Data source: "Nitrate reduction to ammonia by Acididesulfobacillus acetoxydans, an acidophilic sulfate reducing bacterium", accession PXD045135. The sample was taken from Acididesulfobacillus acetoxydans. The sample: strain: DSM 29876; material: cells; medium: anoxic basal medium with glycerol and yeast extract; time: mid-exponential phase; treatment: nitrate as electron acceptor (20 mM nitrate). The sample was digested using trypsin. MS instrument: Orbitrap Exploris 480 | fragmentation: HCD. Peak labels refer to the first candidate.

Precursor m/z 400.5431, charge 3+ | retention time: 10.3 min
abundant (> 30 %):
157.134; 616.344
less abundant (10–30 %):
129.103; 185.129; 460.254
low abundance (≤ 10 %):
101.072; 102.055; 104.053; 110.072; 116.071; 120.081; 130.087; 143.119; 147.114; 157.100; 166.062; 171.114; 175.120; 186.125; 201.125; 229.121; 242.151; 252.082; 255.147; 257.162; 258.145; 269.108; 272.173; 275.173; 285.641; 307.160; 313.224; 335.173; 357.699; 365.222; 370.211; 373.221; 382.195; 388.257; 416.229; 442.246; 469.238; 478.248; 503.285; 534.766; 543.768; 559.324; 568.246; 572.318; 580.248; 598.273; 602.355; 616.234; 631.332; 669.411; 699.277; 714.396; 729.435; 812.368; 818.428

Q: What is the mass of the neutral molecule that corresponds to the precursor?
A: Computed: 1198.607 Da. Method: (m/z − 1.00728) × 3.

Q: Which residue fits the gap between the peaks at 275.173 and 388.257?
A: Gap: 113.084 | Match: leucine or isoleucine (L/I) | Residue mass: 113.084

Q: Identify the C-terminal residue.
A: K, lysine.

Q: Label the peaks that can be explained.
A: y1 +K = 147.114; y2 +Q = 275.173; y3 +I = 388.257; y4 +D = 503.285; y5 +V = 602.355; y7 +SE = 818.428; y8²⁺ +H = 478.248; y9²⁺ +M = 543.768; b3 +LMH = 382.195; b5 +SE = 598.273; b7 +VD = 812.368; y1-H2O = 129.103; y1-NH3 = 130.087; y2-H2O = 257.162; y2-NH3 = 258.145; y9-H2O²⁺ = 534.766; imm. Q = 101.072; imm. E = 102.055; imm. M = 104.053; imm. H = 110.072

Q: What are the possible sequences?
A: LMHSEVDIQK, firm
Another precursor seems to contribute: ALGVSTPR, 2+, precursor 400.74. Ions: y1 = 175.120; b2 = 185.129; b3 = 242.151; y2 = 272.173; y3 = 373.221; y4 = 460.254; y5 = 559.324; y6 = 616.344; y7 = 729.435